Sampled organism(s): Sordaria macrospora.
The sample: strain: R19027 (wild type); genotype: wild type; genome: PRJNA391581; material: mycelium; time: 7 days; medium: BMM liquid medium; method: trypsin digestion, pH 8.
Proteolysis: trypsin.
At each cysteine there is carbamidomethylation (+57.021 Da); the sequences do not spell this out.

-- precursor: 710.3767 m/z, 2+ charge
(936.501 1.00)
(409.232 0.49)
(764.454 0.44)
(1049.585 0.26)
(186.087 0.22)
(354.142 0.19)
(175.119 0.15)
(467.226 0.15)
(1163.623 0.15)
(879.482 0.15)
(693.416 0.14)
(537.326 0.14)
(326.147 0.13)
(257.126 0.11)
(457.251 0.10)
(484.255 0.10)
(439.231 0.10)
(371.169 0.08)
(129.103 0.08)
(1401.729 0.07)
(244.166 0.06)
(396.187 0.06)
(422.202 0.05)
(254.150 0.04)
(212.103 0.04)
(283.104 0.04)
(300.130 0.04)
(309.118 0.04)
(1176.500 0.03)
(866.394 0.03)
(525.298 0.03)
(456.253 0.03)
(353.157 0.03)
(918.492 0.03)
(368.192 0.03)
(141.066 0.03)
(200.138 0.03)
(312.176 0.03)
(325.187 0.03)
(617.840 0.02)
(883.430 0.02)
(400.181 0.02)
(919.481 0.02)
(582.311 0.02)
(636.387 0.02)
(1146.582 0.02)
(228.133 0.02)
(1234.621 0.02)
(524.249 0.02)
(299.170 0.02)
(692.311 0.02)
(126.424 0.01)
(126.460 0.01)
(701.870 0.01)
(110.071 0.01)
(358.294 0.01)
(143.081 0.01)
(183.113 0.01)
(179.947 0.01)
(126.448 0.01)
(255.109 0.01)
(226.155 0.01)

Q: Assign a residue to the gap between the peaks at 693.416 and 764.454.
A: The gap equals 71.038 and corresponds to alanine (A), which has a residue mass of 71.037.

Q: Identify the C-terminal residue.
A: Arginine, symbol R.

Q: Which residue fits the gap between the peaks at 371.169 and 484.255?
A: The observed gap, 113.086, agrees with the residue mass of leucine or isoleucine (L/I), 113.084.

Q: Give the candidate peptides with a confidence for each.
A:
* GGAANIGDAGVKPHR (very high, 99%)

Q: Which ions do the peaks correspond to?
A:
mz,ion
110.071,Imm-H
143.081,int. AA
175.119,y1
186.087,b3
200.138,int. NI-CO
226.155,int. KP
228.133,int. NI
257.126,b4
299.170,int. ANI
312.176,y2
353.157,b5-H2O
354.142,b5-NH3
371.169,b5
400.181,int. NIGD
409.232,y3
467.226,b6-NH3
484.255,b6
524.249,b7-NH3
525.298,y10++
537.326,y4
582.311,y11++
617.840,y12++
636.387,y5
693.416,y6
701.870,precursor-NH3++
764.454,y7
866.394,b11-NH3
879.482,y8
883.430,b11
918.492,y9-H2O
919.481,y9-NH3
936.501,y9
1049.585,y10
1163.623,y11